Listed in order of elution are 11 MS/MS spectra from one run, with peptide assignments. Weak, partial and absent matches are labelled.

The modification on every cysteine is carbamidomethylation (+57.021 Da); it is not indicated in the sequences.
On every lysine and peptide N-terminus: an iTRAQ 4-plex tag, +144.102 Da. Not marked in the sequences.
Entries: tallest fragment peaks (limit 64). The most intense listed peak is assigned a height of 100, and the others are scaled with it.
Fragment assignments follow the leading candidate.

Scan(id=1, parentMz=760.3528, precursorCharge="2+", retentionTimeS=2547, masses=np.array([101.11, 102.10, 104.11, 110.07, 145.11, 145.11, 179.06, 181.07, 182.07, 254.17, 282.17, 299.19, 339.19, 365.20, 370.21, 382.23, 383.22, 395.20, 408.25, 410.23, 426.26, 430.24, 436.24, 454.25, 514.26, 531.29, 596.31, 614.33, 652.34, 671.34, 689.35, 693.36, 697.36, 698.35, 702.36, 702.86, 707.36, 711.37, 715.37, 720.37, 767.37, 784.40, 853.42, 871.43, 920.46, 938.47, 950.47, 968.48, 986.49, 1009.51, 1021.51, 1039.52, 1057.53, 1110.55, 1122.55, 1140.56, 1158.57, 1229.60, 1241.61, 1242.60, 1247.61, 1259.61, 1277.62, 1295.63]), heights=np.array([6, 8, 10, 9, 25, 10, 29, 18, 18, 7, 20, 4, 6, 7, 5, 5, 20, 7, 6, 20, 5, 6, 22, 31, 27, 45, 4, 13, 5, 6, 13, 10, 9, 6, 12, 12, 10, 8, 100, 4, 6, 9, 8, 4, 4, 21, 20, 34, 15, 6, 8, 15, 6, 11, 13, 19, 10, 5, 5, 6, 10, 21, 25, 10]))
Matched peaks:
| m/z | ion |
|---|---|
| 110.07 | immonium H |
| 145.11 | cleaved tag |
| 254.17 | a1 |
| 282.17 | b1 |
| 365.20 | b2-H2O |
| 383.22 | b2 |
| 426.26 | a3 |
| 436.24 | b3-H2O |
| 454.25 | b3 |
| 514.26 | y5-NH3 |
| 531.29 | y5 |
| 596.31 | int. PSPGTR |
| 697.36 | y7-H2O |
| 698.35 | y7-NH3 |
| 707.36 | b6-H3PO4 |
| 711.37 | prec-H3PO4++ |
| 715.37 | y7 |
| 784.40 | y8-H3PO4 |
| 871.43 | y9-H3PO4 |
| 968.48 | y10-H3PO4 |
| 1039.52 | y11-H3PO4 |
| 1140.56 | y12-H3PO4 |
ID: HTAPSS(+79.97)PSPGTRT (prob. 95%)
PTMs: phosphorylation on S6 | Theoretical neutral mass: 1518.6950 Da | Explained intensity: 49%

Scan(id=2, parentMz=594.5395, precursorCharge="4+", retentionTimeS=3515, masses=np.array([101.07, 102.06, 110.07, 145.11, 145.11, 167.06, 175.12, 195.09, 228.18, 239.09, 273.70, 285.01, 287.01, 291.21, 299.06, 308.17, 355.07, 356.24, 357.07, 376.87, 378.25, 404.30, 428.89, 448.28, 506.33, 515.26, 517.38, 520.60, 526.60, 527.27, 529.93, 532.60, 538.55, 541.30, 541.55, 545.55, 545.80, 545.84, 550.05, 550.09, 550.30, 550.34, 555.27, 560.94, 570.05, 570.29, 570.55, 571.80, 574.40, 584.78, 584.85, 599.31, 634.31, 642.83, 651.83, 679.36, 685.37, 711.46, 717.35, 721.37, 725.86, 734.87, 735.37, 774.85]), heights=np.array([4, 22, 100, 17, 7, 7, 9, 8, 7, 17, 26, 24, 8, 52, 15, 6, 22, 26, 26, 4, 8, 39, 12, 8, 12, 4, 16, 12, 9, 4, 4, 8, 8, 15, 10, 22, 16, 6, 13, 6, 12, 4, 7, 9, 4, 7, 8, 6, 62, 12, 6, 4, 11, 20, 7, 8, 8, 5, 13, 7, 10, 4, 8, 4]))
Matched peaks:
| m/z | ion |
|---|---|
| 102.06 | immonium E |
| 110.07 | immonium H |
| 145.11 | cleaved tag |
| 291.21 | y1 |
| 308.17 | int. HGL |
| 356.24 | y5++ |
| 404.30 | y2 |
| 448.28 | y7++ |
| 517.38 | y3 |
| 570.05 | prec-H3PO4++++ |
| 574.40 | y4 |
| 711.46 | y5 |
ID: AEATTRSRES(+79.97)S(+79.97)PSHGLLK (prob. 15%); else AEATTRS(+79.97)RESS(+79.97)PSHGLLK (prob. 10%); else AEATTRSRESS(+79.97)PS(+79.97)HGLLK (prob. 10%); else AEAT(+79.97)TRSRESS(+79.97)PSHGLLK (prob. 10%); else something unlisted (prob. 55%)
The site of the modification is ambiguous.

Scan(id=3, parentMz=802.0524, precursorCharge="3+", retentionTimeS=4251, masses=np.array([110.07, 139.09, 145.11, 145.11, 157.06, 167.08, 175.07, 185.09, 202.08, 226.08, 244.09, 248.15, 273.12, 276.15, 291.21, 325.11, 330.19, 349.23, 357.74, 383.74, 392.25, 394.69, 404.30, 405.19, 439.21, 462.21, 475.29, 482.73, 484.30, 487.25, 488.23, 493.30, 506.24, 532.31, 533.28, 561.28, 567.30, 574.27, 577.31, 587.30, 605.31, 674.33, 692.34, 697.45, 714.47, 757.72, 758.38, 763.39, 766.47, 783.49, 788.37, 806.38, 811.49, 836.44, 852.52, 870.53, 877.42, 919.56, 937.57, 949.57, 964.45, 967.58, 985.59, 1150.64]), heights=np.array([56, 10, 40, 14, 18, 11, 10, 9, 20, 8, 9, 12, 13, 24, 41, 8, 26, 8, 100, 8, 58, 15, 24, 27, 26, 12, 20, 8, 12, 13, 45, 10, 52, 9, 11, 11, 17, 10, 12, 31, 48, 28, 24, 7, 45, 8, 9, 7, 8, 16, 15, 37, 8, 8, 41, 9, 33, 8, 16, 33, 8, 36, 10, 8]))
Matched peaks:
| m/z | ion |
|---|---|
| 145.11 | cleaved tag |
| 157.06 | int. SS-H2O |
| 167.08 | int. PS-H2O |
| 175.07 | int. SS |
| 185.09 | int. PS |
| 202.08 | int. SN |
| 248.15 | a1 |
| 273.12 | int. SNA |
| 276.15 | b1 |
| 291.21 | y1 |
| 349.23 | y5-NH3++ |
| 357.74 | y5++ |
| 392.25 | y6-H3PO4++ |
| 404.30 | y2 |
| 405.19 | b2 |
| 484.30 | y8-H3PO4++ |
| 488.23 | b3-H2O |
| 506.24 | b3 |
| 533.28 | y8++ |
| 577.31 | a4 |
| 587.30 | b4-H2O |
| 605.31 | b4 |
| 674.33 | b5-H2O |
| 692.34 | b5 |
| 697.45 | y5-NH3 |
| 714.47 | y5 |
| 783.49 | y6-H3PO4 |
| 788.37 | b6-H2O |
| 806.38 | b6 |
| 870.53 | y7-H3PO4 |
| 877.42 | b7 |
| 964.45 | b8 |
| 967.58 | y8-H3PO4 |
ID: METVSNASSSSNPSS(+79.97)PGRIK (prob. 98%)
PTMs: phosphorylation on S15 | Theoretical neutral mass: 2403.1345 Da | Explained intensity: 66%

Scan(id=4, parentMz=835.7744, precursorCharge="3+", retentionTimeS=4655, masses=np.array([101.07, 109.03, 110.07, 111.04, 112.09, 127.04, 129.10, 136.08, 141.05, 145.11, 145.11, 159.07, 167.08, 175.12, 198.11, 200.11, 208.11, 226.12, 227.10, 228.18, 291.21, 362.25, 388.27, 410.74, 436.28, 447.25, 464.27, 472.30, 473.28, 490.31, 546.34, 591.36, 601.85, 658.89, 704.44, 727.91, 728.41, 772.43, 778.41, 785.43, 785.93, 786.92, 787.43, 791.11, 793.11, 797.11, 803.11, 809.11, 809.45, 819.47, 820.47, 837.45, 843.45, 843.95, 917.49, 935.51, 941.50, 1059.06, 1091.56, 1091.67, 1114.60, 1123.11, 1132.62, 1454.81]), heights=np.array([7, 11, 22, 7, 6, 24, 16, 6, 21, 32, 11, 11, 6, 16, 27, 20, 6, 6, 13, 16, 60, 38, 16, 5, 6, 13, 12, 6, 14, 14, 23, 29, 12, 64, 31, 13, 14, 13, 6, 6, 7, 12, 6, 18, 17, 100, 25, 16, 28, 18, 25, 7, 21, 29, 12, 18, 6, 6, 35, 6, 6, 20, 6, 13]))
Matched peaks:
| m/z | ion |
|---|---|
| 101.07 | immonium Q |
| 112.09 | immonium R-NH3 |
| 136.08 | immonium Y |
| 145.11 | cleaved tag |
| 291.21 | y1 |
| 362.25 | y2 |
| 436.28 | a2 |
| 447.25 | b2-NH3 |
| 464.27 | b2 |
| 472.30 | y3-H2O |
| 473.28 | y3-NH3 |
| 490.31 | y3 |
| 546.34 | y7++ |
| 591.36 | y4 |
| 601.85 | y8-NH3++ |
| 658.89 | y9++ |
| 704.44 | y5 |
| 803.11 | prec-H3PO4+++ |
| 819.47 | y6 |
| 917.49 | b7-H2O |
| 935.51 | b7 |
| 1059.06 | b17-H3PO4++ |
| 1091.56 | b9-H3PO4 |
| 1091.67 | y7 |
ID: RYPSSISSS(+79.97)PQKDLTQAK (prob. 90%)
PTMs: phosphorylation on S9 | Theoretical neutral mass: 2504.3001 Da | Explained intensity: 43%

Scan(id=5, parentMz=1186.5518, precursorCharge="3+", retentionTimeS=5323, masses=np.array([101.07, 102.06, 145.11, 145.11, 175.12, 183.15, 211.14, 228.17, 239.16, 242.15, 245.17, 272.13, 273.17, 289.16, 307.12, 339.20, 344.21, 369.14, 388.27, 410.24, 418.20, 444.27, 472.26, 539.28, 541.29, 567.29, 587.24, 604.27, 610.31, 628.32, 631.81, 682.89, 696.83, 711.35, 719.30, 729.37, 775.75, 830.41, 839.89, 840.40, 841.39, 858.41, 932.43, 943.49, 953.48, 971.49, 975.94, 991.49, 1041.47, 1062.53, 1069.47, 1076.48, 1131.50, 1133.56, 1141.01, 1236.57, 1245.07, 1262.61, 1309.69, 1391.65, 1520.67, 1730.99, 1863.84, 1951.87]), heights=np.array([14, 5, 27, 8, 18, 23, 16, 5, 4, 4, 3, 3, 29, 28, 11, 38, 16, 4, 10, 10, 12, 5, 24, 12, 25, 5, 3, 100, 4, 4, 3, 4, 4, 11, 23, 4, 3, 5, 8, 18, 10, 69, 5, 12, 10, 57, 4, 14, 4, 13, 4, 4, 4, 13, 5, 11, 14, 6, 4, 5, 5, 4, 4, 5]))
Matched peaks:
| m/z | ion |
|---|---|
| 101.07 | immonium Q |
| 102.06 | immonium E |
| 145.11 | cleaved tag |
| 175.12 | y1 |
| 183.15 | int. IP-CO |
| 211.14 | int. IP |
| 242.15 | int. LQ |
| 245.17 | a1 |
| 272.13 | y2-NH3 |
| 273.17 | b1 |
| 289.16 | y2 |
| 339.20 | int. PLQ |
| 344.21 | b2 |
| 410.24 | int. PLQA |
| 418.20 | y3 |
| 444.27 | a3 |
| 472.26 | b3 |
| 539.28 | int. PLQAE |
| 541.29 | b4-H3PO4 |
| 567.29 | y9++ |
| 587.24 | y5-NH3 |
| 604.27 | y5 |
| 628.32 | b5-H3PO4 |
| 631.81 | y10++ |
| 719.30 | y6 |
| 729.37 | b6-H3PO4 |
| 839.89 | y14++ |
| 858.41 | b7-H3PO4 |
| 932.43 | y16++ |
| 971.49 | b8-H3PO4 |
| 975.94 | y17++ |
| 991.49 | y7 |
| 1041.47 | a8 |
| 1062.53 | y8 |
| 1069.47 | b8 |
| 1131.50 | y20-NH3++ |
| 1133.56 | y9 |
| 1236.57 | y22-NH3++ |
| 1245.07 | y22++ |
| 1262.61 | y10 |
| 1309.69 | b11-H3PO4 |
| 1391.65 | y11 |
| 1863.84 | y16 |
ID: QAQS(+79.97)STEIPLQAESGQGTEEEAAKDGEENR (prob. 60%); else QAQSS(+79.97)TEIPLQAESGQGTEEEAAKDGEENR (prob. 15%); else QAQSST(+79.97)EIPLQAESGQGTEEEAAKDGEENR (prob. 15%)
The site of the modification is ambiguous.

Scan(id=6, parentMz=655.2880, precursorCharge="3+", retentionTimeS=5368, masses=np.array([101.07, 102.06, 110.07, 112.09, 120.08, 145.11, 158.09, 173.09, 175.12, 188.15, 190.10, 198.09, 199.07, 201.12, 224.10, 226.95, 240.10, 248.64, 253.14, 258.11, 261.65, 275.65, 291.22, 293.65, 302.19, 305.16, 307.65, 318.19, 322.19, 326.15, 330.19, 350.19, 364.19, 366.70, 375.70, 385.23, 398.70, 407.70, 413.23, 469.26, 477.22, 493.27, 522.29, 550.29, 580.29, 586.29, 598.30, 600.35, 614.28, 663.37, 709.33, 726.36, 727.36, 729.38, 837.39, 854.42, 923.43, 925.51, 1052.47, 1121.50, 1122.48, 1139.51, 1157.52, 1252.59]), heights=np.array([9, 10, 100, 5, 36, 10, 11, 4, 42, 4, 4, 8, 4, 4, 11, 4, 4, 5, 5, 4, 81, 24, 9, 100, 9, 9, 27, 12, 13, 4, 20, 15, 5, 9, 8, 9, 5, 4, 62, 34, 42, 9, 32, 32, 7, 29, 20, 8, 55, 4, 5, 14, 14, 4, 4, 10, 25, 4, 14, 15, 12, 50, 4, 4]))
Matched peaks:
| m/z | ion |
|---|---|
| 101.07 | immonium Q |
| 102.06 | immonium E |
| 110.07 | immonium H |
| 112.09 | immonium R-NH3 |
| 120.08 | immonium F |
| 145.11 | cleaved tag |
| 158.09 | y1-NH3 |
| 175.12 | y1 |
| 188.15 | a1 |
| 201.12 | int. IS |
| 240.10 | int. QE-H2O |
| 258.11 | int. QE |
| 302.19 | a2 |
| 305.16 | y2-NH3 |
| 307.65 | b4++ |
| 322.19 | y2 |
| 330.19 | b2 |
| 364.19 | b5++ |
| 398.70 | b6-H2O++ |
| 407.70 | b6++ |
| 413.23 | b3-CH4SO |
| 469.26 | y3 |
| 477.22 | b3 |
| 550.29 | b4-CH4SO |
| 580.29 | y4-H2O |
| 586.29 | a4 |
| 598.30 | y4 |
| 614.28 | b4 |
| 663.37 | b5-CH4SO |
| 709.33 | y5-NH3 |
| 726.36 | y5 |
| 727.36 | b5 |
| 837.39 | y6-NH3 |
| 854.42 | y6 |
| 923.43 | y7-H3PO4 |
| 1052.47 | y8-H3PO4 |
| 1139.51 | y9-H3PO4 |
| 1252.59 | y10-H3PO4 |
ID: ANM(+15.99)HISES(+79.97)QQEFFR (prob. 98%)
PTMs: oxidation on M3 and phosphorylation on S8 | Theoretical neutral mass: 1962.8417 Da | Explained intensity: 65%

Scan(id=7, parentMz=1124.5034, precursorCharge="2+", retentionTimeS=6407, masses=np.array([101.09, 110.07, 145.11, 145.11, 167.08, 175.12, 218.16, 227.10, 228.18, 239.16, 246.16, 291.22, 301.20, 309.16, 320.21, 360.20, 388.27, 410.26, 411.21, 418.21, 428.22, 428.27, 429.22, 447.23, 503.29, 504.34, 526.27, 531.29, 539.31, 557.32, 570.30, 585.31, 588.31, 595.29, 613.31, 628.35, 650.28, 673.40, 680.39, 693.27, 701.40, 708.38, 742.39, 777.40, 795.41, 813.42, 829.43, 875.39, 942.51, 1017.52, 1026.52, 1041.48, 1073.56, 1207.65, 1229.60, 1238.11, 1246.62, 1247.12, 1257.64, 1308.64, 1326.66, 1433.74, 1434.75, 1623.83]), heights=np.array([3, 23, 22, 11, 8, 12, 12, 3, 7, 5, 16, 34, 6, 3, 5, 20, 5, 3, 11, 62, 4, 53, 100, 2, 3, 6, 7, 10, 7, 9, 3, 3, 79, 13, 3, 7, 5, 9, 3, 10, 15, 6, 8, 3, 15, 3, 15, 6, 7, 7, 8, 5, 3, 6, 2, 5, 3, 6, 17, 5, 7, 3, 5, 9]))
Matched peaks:
| m/z | ion |
|---|---|
| 110.07 | immonium H |
| 145.11 | cleaved tag |
| 218.16 | a1 |
| 246.16 | b1 |
| 291.22 | y1 |
| 360.20 | b2 |
| 410.26 | y2-H2O |
| 428.27 | y2 |
| 429.22 | b3-H3PO4 |
| 526.27 | b4-H3PO4 |
| 539.31 | y3-H2O |
| 557.32 | y3 |
| 613.31 | b5-H3PO4 |
| 628.35 | y4 |
| 693.27 | b5-H2O |
| 742.39 | y5 |
| 829.43 | y6 |
| 942.51 | y7 |
| 1073.56 | y8 |
| 1257.64 | y10 |
| 1326.66 | y11-H3PO4 |
| 1623.83 | y14-H3PO4 |
ID: TNS(+79.97)PSIS(+79.97)PSMLSNAEHK (prob. 85%); else TNS(+79.97)PS(+79.97)ISPSMLSNAEHK (prob. 5%); else TNS(+79.97)PSISPS(+79.97)MLSNAEHK (prob. 5%)
The site of the modification is ambiguous.
PTMs: phosphorylation on S3 and phosphorylation on S7 | Theoretical neutral mass: 2246.9888 Da | Explained intensity: 50%

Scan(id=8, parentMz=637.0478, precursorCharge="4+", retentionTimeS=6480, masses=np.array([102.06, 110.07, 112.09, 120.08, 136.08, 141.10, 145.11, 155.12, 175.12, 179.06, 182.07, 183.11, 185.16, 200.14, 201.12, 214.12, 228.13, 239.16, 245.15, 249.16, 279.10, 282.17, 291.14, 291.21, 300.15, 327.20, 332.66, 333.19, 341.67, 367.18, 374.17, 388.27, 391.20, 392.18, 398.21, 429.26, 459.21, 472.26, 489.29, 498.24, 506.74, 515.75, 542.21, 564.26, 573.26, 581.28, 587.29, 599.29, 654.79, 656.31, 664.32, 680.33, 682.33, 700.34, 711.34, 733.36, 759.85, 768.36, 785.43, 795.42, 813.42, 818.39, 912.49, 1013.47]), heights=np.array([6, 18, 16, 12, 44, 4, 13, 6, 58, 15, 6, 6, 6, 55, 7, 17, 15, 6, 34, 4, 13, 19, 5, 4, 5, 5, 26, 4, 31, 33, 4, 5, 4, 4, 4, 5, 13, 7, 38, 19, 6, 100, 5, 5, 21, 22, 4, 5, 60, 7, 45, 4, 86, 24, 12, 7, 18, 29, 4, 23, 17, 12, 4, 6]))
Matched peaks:
| m/z | ion |
|---|---|
| 102.06 | immonium E |
| 110.07 | immonium H |
| 112.09 | immonium R-NH3 |
| 136.08 | immonium Y |
| 145.11 | cleaved tag |
| 175.12 | y1 |
| 200.14 | int. NI-CO |
| 214.12 | int. VN |
| 228.13 | int. NI |
| 245.15 | y4++ |
| 279.10 | int. YD |
| 282.17 | b1 |
| 291.14 | b4-H2O++ |
| 300.15 | b4++ |
| 327.20 | int. LVN |
| 341.67 | b5-H2O++ |
| 367.18 | y6++ |
| 391.20 | int. NIY |
| 392.18 | int. IYD |
| 398.21 | b6-H2O++ |
| 459.21 | y8-H3PO4++ |
| 472.26 | y4-NH3 |
| 489.29 | y4 |
| 498.24 | b3 |
| 515.75 | y9-H3PO4++ |
| 573.26 | y10-H3PO4++ |
| 581.28 | b4-H2O |
| 587.29 | y5-NH3 |
| 599.29 | b4 |
| 654.79 | y11-H3PO4++ |
| 682.33 | b5-H2O |
| 700.34 | b5 |
| 711.34 | y12-H3PO4++ |
| 733.36 | y6 |
| 768.36 | y13-H3PO4++ |
| 785.43 | a6 |
| 795.42 | b6-H2O |
| 813.42 | b6 |
| 912.49 | b7 |
ID: HSETTLVNIYDLS(+79.97)DEDTGRR (prob. 99%)
PTMs: phosphorylation on S13 | Theoretical neutral mass: 2544.1615 Da | Explained intensity: 80%

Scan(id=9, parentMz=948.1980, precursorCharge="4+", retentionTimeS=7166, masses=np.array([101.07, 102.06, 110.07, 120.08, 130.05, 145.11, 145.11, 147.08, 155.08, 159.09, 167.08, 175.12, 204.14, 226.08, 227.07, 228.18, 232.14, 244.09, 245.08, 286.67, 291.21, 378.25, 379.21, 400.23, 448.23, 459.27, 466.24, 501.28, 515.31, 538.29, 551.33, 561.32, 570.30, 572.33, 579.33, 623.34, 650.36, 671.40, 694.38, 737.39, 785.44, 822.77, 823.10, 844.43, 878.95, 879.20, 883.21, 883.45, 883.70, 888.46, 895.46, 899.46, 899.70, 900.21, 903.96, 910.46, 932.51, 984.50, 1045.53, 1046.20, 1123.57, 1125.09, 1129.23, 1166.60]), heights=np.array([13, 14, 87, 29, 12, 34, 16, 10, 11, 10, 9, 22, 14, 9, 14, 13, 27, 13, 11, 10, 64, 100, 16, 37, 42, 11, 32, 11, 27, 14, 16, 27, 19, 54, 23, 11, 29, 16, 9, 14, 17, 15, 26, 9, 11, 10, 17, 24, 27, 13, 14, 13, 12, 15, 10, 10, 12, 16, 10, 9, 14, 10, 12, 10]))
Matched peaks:
| m/z | ion |
|---|---|
| 101.07 | immonium Q |
| 110.07 | immonium H |
| 120.08 | immonium F |
| 145.11 | cleaved tag |
| 204.14 | a1 |
| 232.14 | b1 |
| 286.67 | y4++ |
| 291.21 | y1 |
| 378.25 | y2 |
| 379.21 | b2 |
| 448.23 | b3-H2O |
| 466.24 | b3 |
| 515.31 | y3 |
| 551.33 | a4 |
| 561.32 | b4-H2O |
| 572.33 | y4 |
| 579.33 | b4 |
| 650.36 | b5 |
| 671.40 | y5 |
| 785.44 | y6 |
| 932.51 | y7 |
| 1166.60 | y9 |
ID: SFSLASS(+79.97)GNS(+79.97)PISQRRPSQNAM(+15.99)SFFNVGHSK (prob. 30%); else SFSLASSGNS(+79.97)PISQRRPS(+79.97)QNAM(+15.99)SFFNVGHSK (prob. 15%); else SFSLASSGNS(+79.97)PIS(+79.97)QRRPSQNAM(+15.99)SFFNVGHSK (prob. 15%); else SFSLAS(+79.97)SGNS(+79.97)PISQRRPSQNAM(+15.99)SFFNVGHSK (prob. 5%); else something unlisted (prob. 35%)
The site of the modification is ambiguous.

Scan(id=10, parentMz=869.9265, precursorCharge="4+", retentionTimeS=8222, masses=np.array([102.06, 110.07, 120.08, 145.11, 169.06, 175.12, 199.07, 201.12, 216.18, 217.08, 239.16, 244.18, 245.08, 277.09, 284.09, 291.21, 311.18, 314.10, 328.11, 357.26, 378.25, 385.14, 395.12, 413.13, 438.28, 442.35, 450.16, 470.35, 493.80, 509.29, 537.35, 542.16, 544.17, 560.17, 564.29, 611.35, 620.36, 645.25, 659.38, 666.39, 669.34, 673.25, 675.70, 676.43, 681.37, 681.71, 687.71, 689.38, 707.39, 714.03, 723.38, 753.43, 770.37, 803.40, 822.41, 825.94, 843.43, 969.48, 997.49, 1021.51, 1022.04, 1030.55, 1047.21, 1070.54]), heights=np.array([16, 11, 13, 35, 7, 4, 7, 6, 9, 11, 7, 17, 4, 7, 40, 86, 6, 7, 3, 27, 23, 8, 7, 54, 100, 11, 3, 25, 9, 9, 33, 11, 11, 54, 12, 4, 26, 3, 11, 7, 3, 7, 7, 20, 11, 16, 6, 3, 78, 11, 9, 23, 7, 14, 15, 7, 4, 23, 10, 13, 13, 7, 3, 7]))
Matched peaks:
| m/z | ion |
|---|---|
| 102.06 | immonium E |
| 110.07 | immonium H |
| 120.08 | immonium F |
| 145.11 | cleaved tag |
| 216.18 | a1 |
| 244.18 | b1 |
| 291.21 | y1 |
| 311.18 | int. PGR |
| 357.26 | b2 |
| 438.28 | y2 |
| 442.35 | a3 |
| 470.35 | b3 |
| 493.80 | b8-H3PO4++ |
| 537.35 | y3 |
| 666.39 | y4 |
| 669.34 | b11-H3PO4++ |
| 676.43 | b5-H3PO4 |
| 753.43 | y5 |
| 997.49 | y7 |
| 1021.51 | y16++ |
| 1070.54 | b18-H3PO4++ |
ID: VLLHS(+79.97)PGRPSS(+79.97)PRFSSLDLEEDSEVFK (prob. 90%); else VLLHS(+79.97)PGRPS(+79.97)SPRFSSLDLEEDSEVFK (prob. 5%)
The site of the modification is ambiguous.
PTMs: phosphorylation on S5 and phosphorylation on S11 | Theoretical neutral mass: 3475.6670 Da | Explained intensity: 45%

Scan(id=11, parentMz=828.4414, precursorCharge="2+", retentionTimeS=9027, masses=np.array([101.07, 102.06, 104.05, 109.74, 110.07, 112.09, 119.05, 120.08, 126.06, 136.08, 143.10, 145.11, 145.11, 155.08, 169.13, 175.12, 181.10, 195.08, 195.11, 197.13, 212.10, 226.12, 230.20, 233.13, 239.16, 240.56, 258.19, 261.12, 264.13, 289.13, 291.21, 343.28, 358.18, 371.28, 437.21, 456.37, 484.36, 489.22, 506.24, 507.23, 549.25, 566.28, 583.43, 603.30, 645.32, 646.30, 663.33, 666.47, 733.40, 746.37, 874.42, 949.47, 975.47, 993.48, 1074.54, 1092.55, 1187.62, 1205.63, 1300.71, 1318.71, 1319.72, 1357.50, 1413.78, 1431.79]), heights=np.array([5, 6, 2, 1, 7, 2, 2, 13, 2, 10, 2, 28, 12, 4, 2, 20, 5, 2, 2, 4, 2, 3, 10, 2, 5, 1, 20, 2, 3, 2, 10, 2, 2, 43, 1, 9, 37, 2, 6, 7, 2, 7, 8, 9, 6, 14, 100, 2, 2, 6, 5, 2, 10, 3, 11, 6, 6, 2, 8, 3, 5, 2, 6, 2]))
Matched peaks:
| m/z | ion |
|---|---|
| 101.07 | immonium Q |
| 104.05 | immonium M |
| 112.09 | immonium R-NH3 |
| 136.08 | immonium Y |
| 145.11 | cleaved tag |
| 175.12 | y1 |
| 195.11 | int. PP |
| 230.20 | a1 |
| 233.13 | int. PY-CO |
| 258.19 | b1 |
| 261.12 | int. PY |
| 289.13 | y2-NH3 |
| 343.28 | a2 |
| 358.18 | int. PPY |
| 371.28 | b2 |
| 456.37 | a3 |
| 484.36 | b3 |
| 489.22 | int. PPYM |
| 549.25 | y4-NH3 |
| 566.28 | y4 |
| 583.43 | b4 |
| 646.30 | y5-NH3 |
| 663.33 | y5 |
| 666.47 | b5-H2O |
| 746.37 | y6-H3PO4 |
| 874.42 | y7-H3PO4 |
| 975.47 | y8-H3PO4 |
| 1074.54 | y9-H3PO4 |
| 1187.62 | y10-H3PO4 |
| 1300.71 | y11-H3PO4 |
ID: ILIVTQT(+79.97)PPYMR (prob. 95%)
PTMs: phosphorylation on T7 | Theoretical neutral mass: 1654.8640 Da | Explained intensity: 72%

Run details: Organism of origin: Mus musculus. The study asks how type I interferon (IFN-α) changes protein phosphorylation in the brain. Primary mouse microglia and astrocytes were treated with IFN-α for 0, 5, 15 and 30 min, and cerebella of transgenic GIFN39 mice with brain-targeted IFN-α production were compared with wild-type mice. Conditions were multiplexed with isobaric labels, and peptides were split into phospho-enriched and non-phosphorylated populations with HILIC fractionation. Sample conditions: material: primary astrocytes; extract: singly phosphorylated peptides; fraction: 2. Proteins were cut into peptides with trypsin. Recorded on Q Exactive.